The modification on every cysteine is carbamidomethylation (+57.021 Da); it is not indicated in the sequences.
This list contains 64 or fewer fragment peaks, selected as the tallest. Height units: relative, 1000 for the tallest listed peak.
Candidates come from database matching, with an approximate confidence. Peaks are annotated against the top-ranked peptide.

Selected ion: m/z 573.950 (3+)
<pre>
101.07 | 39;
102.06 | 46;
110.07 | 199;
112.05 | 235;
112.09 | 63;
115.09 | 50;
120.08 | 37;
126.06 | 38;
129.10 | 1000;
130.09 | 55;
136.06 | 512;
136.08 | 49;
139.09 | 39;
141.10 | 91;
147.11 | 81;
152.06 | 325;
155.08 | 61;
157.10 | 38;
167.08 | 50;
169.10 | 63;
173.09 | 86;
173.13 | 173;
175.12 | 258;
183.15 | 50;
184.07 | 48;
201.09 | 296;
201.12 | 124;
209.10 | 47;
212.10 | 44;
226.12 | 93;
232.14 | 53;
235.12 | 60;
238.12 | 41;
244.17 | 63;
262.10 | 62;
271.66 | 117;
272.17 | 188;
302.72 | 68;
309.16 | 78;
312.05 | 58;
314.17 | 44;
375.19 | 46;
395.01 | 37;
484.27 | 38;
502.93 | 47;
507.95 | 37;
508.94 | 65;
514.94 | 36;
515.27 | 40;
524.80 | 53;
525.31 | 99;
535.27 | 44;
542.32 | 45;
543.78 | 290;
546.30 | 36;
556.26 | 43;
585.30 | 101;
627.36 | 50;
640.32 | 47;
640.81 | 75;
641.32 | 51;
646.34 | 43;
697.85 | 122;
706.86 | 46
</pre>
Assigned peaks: no ion series assigned
What it could be: unknown
Measured neutral mass: 1718.828 Da

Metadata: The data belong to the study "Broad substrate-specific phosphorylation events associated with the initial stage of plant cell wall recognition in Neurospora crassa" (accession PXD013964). The sample material stems from Neurospora crassa. Instrument for these spectra: Q Exactive.